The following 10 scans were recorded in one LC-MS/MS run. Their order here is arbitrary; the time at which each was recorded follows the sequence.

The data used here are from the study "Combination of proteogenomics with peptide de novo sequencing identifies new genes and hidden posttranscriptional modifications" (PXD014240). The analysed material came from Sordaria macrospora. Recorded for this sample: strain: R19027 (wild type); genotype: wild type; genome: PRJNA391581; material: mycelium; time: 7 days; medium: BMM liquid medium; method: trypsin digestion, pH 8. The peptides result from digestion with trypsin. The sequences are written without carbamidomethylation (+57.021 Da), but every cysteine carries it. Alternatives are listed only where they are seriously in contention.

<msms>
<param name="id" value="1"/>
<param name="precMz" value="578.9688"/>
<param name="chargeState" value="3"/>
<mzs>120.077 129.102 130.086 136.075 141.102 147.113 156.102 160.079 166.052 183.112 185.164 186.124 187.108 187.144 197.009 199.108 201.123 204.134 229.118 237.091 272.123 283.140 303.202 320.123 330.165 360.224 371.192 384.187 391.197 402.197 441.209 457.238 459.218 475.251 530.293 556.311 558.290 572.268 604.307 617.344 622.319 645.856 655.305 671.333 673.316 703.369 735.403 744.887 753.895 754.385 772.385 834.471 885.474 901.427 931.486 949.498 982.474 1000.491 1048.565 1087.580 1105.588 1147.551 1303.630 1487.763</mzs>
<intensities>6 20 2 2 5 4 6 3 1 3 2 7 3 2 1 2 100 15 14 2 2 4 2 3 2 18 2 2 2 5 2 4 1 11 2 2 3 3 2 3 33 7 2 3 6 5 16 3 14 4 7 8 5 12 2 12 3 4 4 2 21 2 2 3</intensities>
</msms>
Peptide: DITN[Deamidated]GKGVDVIFDGVGK (confidence 0.99)
Marked peaks: 147.113 [y1], 204.134 [y2], 303.202 [y3], 360.224 [y4], 475.251 [y5], 622.319 [y6], 735.403 [y7], 834.471 [y8], 949.498 [y9], 1048.565 [y10], 1105.588 [y11], 617.344 [y12^2], 645.856 [y13^2], 703.369 [y14^2], 753.895 [y15^2], 229.118 [b2], 330.165 [b3], 901.427 [b9], 1000.491 [b10], 129.102 [y1-H2O], 130.086 [y1-NH3], 186.124 [y2-H2O], 187.108 [y2-NH3], 457.238 [y5-H2O], 604.307 [y6-H2O], 931.486 [y9-H2O], 1087.580 [y11-H2O], 744.887 [y15-H2O^2], 982.474 [b10-H2O], 201.123 [a2], 272.123 [int. GVD], 320.123 [int. FDG], 371.192 [int. GVDV], 402.197 [int. TN[Deamidated]GK]
Eluted at 64.1 min

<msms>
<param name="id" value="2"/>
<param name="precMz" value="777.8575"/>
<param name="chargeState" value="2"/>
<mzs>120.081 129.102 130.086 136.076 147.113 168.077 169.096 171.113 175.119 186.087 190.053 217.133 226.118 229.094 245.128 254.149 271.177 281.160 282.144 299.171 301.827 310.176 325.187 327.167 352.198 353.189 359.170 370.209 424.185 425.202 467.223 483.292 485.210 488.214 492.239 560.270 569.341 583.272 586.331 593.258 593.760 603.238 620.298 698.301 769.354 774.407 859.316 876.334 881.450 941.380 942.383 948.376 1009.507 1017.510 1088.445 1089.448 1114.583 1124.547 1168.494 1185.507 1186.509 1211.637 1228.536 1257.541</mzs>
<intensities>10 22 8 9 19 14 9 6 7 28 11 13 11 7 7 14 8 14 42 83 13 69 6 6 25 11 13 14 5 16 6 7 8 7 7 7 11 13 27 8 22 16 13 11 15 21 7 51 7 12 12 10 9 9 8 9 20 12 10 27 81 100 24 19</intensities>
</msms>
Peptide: QGLAPFNEDSAN[Deamidated]YK (confidence 0.99)
Marked peaks: 147.113 [y1], 310.176 [y2], 425.202 [y3], 583.272 [y5], 698.301 [y6], 941.380 [y8], 1088.445 [y9], 1185.507 [y10], 593.258 [y10^2], 186.087 [b2], 299.171 [b3], 370.209 [b4], 129.102 [y1-H2O], 130.086 [y1-NH3], 168.077 [b2-H2O], 281.160 [b3-H2O], 282.144 [b3-NH3], 352.198 [b4-H2O], 271.177 [a3], 169.096 [int. AP], 171.113 [int. GL], 217.133 [int. PF-CO], 245.128 [int. PF], 359.170 [int. PFN], 488.214 [int. PFNE], 603.238 [int. PFNED], 120.081 [imm. F], 136.076 [imm. Y], 942.383 [y8 M+1], 1089.448 [y9 M+1]
Eluted at 44.7 min

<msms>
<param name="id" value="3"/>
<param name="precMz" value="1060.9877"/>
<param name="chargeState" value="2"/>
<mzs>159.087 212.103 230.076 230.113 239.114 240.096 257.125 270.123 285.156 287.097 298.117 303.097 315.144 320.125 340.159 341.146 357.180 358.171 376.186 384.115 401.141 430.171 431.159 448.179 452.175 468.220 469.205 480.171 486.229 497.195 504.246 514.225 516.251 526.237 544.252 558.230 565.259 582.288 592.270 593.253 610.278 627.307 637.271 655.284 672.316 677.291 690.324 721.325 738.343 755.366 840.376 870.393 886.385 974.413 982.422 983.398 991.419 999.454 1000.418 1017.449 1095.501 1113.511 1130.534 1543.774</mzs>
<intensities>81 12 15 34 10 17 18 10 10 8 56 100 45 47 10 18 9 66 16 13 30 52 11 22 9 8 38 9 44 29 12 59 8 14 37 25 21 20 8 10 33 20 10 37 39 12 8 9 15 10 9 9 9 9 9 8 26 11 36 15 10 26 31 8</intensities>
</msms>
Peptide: NDGNLLQDFIWQTQQWD (confidence 0.99)
Marked peaks: 320.125 [y2], 448.179 [y3], 677.291 [y5], 991.419 [y7], 230.076 [b2], 287.097 [b3], 401.141 [b4], 514.225 [b5], 627.307 [b6], 755.366 [b7], 870.393 [b8], 1017.449 [b9], 1130.534 [b10], 430.171 [y3-H2O], 431.159 [y3-NH3], 558.230 [y4-H2O], 974.413 [y7-NH3], 384.115 [b4-NH3], 497.195 [b5-NH3], 610.278 [b6-NH3], 738.343 [b7-NH3], 999.454 [b9-H2O], 1000.418 [b9-NH3], 1113.511 [b10-NH3], 486.229 [a5], 285.156 [int. GNL], 340.159 [int. QTQ-H2O], 358.171 [int. QTQ], 376.186 [int. DFI], 504.246 [int. LQDF], 544.252 [int. WQTQ]
Eluted at 121.3 min

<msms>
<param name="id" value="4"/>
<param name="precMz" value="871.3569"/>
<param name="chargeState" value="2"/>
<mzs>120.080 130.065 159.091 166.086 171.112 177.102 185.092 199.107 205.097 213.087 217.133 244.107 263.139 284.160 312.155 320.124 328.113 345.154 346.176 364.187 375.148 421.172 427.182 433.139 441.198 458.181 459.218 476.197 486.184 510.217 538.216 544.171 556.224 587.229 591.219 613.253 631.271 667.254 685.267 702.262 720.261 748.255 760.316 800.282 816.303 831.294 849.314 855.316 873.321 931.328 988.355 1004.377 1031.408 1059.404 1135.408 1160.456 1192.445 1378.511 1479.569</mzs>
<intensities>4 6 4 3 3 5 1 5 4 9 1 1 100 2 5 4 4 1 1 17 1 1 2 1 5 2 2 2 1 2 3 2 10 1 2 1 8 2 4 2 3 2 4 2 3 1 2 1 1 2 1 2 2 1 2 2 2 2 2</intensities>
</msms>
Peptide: GFDPDVEDEMGWTPF (confidence 0.99)
Marked peaks: 166.086 [y1], 263.139 [y2], 364.187 [y3], 205.097 [b2], 320.124 [b3], 631.271 [b6], 760.316 [b7], 1004.377 [b9], 1192.445 [b11], 1378.511 [b12], 1479.569 [b13], 346.176 [y3-H2O], 177.102 [a2], 171.112 [int. TP-CO], 185.092 [int. DP-CO], 199.107 [int. TP], 213.087 [int. DP], 244.107 [int. GW], 312.155 [int. PDV], 328.113 [int. DPD], 345.154 [int. GWT], 375.148 [int. MGW], 427.182 [int. DPDV], 433.139 [int. DEMG], 441.198 [int. PDVE], 476.197 [int. MGWT], 556.224 [int. PDVED], 685.267 [int. PDVEDE], 120.080 [imm. F], 159.091 [imm. W]
Eluted at 104.4 min

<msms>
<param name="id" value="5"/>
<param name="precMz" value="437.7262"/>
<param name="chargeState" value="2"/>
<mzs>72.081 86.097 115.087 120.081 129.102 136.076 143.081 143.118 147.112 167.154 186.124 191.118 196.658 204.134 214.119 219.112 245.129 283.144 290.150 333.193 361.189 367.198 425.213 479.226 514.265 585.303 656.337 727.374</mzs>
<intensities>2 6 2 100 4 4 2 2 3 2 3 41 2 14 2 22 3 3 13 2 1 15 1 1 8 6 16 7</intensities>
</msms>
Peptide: FAAAFYGK (confidence 0.99)
Marked peaks: 147.112 [y1], 204.134 [y2], 367.198 [y3], 514.265 [y4], 585.303 [y5], 656.337 [y6], 727.374 [y7], 219.112 [b2], 290.150 [b3], 361.189 [b4], 129.102 [y1-H2O], 186.124 [y2-H2O], 191.118 [a2], 333.193 [a4], 115.087 [int. AA-CO], 143.081 [int. AA], 214.119 [int. AAA], 120.081 [imm. F], 136.076 [imm. Y]
Eluted at 32.9 min

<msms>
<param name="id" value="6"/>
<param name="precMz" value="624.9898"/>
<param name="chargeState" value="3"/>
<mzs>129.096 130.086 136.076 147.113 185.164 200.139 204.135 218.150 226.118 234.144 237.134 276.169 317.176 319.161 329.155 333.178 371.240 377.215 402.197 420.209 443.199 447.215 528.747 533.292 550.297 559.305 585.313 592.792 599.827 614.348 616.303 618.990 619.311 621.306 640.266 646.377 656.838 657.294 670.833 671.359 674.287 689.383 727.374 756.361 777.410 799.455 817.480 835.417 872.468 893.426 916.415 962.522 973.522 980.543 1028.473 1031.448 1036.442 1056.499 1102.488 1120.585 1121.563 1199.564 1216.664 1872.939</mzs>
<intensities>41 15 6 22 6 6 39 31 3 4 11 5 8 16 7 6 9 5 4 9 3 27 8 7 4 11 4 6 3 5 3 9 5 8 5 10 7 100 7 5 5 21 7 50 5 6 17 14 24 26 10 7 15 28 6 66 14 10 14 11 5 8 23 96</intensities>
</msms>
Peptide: RGDNVDVHYKGVLTN[Deamidated]GK (confidence 0.99)
Marked peaks: 147.113 [y1], 204.135 [y2], 319.161 [y3], 420.209 [y4], 533.292 [y5], 689.383 [y7], 817.480 [y8], 980.543 [y9], 559.305 [y10^2], 1216.664 [y11], 329.155 [b3], 443.199 [b4], 657.294 [b6], 756.361 [b7], 893.426 [b8], 447.215 [b8^2], 1056.499 [b9], 528.747 [b9^2], 592.792 [b10^2], 621.306 [b11^2], 670.833 [b12^2], 727.374 [b13^2], 835.417 [b15^2], 130.086 [y1-NH3], 402.197 [y4-H2O], 614.348 [y6-H2O], 799.455 [y8-H2O], 962.522 [y9-H2O], 550.297 [y10-H2O^2], 599.827 [y11-H2O^2], 640.266 [b6-NH3], 618.990 [p-H2O^3], 619.311 [p-NH3^3], 237.134 [int. VH], 136.076 [imm. Y]
Eluted at 18.9 min

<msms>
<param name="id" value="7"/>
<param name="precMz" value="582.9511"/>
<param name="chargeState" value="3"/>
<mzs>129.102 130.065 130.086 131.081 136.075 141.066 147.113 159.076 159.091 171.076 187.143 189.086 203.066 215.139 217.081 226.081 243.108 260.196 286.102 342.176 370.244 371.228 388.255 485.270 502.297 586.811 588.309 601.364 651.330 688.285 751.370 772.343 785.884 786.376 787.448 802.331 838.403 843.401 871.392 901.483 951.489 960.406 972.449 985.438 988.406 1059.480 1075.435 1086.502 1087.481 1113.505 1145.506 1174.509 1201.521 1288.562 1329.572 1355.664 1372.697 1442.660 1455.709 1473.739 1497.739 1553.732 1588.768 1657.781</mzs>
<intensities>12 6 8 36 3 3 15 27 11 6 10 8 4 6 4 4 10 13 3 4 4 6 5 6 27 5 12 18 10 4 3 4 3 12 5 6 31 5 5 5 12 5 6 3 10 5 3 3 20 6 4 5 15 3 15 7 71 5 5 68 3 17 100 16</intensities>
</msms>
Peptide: ASN[Deamidated]TAERDNWVNQLK (confidence 0.95)
Marked peaks: 147.113 [y1], 260.196 [y2], 388.255 [y3], 502.297 [y4], 601.364 [y5], 787.448 [y6], 901.483 [y7], 586.811 [y9^2], 651.330 [y10^2], 1372.697 [y11], 1473.739 [y12], 1588.768 [y13], 838.403 [y14^2], 159.076 [b2], 960.406 [b9], 129.102 [y1-H2O], 130.086 [y1-NH3], 370.244 [y3-H2O], 371.228 [y3-NH3], 485.270 [y4-NH3], 1355.664 [y11-NH3], 785.884 [y13-H2O^2], 786.376 [y13-NH3^2], 1657.781 [y14-H2O], 141.066 [b2-H2O], 131.081 [a2], 189.086 [int. N[Deamidated]T-CO], 203.066 [int. SN[Deamidated]], 217.081 [int. N[Deamidated]T], 243.108 [int. NQ], 342.176 [int. VNQ], 159.091 [imm. W]
Eluted at 35.9 min

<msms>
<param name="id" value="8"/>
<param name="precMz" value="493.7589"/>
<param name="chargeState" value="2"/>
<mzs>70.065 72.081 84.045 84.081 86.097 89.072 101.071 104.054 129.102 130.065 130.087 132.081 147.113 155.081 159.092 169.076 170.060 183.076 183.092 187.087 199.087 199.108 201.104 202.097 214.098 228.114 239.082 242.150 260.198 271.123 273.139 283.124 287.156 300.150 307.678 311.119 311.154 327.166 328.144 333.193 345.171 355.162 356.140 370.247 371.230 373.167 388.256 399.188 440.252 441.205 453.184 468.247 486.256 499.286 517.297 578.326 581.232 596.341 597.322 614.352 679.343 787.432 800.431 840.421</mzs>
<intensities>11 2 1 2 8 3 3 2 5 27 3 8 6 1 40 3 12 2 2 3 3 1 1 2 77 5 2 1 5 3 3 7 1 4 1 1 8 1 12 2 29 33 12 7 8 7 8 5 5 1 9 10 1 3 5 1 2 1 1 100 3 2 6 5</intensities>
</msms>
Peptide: WWPEQLK (confidence 0.99)
Marked peaks: 147.113 [y1], 260.198 [y2], 388.256 [y3], 517.297 [y4], 614.352 [y5], 307.678 [y5^2], 800.431 [y6], 373.167 [b2], 129.102 [y1-H2O], 130.087 [y1-NH3], 370.247 [y3-H2O], 371.230 [y3-NH3], 499.286 [y4-H2O], 596.341 [y5-H2O], 597.322 [y5-NH3], 345.171 [a2], 242.150 [int. QL], 355.162 [int. PEQ], 468.247 [int. PEQL], 70.065 [imm. P], 84.045 [imm. E-H2O], 84.081 [imm. K-NH3], 86.097 [imm. L/I], 101.071 [imm. Q], 159.092 [imm. W]
Eluted at 50.1 min

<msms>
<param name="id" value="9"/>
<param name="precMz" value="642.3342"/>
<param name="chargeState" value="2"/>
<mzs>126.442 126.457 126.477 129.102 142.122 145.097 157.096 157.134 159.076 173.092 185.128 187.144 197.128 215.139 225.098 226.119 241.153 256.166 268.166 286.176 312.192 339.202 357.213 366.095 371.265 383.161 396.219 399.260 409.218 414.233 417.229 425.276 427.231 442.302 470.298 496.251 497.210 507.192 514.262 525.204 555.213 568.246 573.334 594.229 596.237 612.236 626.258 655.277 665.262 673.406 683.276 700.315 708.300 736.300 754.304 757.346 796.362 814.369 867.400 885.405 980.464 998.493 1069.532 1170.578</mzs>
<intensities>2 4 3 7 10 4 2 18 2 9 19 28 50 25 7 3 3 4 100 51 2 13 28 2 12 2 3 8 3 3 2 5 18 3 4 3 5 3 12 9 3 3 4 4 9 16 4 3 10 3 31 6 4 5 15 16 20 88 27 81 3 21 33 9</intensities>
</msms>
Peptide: ITALAGGGESHSAL (confidence 0.99)
Marked peaks: 427.231 [y4], 514.262 [y5], 757.346 [y8], 814.369 [y9], 885.405 [y10], 998.493 [y11], 1069.532 [y12], 1170.578 [y13], 215.139 [b2], 286.176 [b3], 399.260 [b4], 470.298 [b5], 185.128 [y2-H2O], 409.218 [y4-H2O], 496.251 [y5-H2O], 796.362 [y9-H2O], 867.400 [y10-H2O], 197.128 [b2-H2O], 268.166 [b3-H2O], 187.144 [a2], 371.265 [a4], 442.302 [a5], 145.097 [int. TA-CO], 159.076 [int. SA], 173.092 [int. TA], 225.098 [int. SH], 256.166 [int. ALA], 357.213 [int. TALA]
Eluted at 31.9 min

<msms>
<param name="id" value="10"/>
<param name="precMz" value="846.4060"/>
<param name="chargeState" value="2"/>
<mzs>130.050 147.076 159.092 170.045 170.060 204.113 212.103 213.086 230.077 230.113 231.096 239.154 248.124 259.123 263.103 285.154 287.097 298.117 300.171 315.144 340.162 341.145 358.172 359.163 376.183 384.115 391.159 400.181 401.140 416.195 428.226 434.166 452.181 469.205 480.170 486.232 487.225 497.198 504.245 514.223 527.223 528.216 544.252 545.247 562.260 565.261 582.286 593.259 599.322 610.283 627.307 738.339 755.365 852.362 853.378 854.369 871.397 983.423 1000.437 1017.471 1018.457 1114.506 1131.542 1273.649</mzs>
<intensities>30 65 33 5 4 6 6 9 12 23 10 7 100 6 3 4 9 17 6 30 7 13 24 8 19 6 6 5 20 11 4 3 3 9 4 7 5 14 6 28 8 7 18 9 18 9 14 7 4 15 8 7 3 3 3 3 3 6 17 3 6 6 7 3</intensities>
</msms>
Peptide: NDGNLLQDFIWQTQ (confidence 0.99)
Marked peaks: 147.076 [y1], 248.124 [y2], 376.183 [y3], 562.260 [y4], 230.077 [b2], 287.097 [b3], 401.140 [b4], 514.223 [b5], 627.307 [b6], 755.365 [b7], 130.050 [y1-NH3], 230.113 [y2-H2O], 231.096 [y2-NH3], 358.172 [y3-H2O], 544.252 [y4-H2O], 1273.649 [y10-H2O], 384.115 [b4-NH3], 497.198 [b5-NH3], 610.283 [b6-NH3], 738.339 [b7-NH3], 1000.437 [b9-NH3], 486.232 [a5], 263.103 [int. DF], 285.154 [int. GNL], 300.171 [int. IW], 315.144 [int. WQ], 391.159 [int. QDF], 400.181 [int. DGNL], 416.195 [int. WQT], 428.226 [int. IWQ], 504.245 [int. LQDF], 159.092 [imm. W]
Eluted at 105.8 min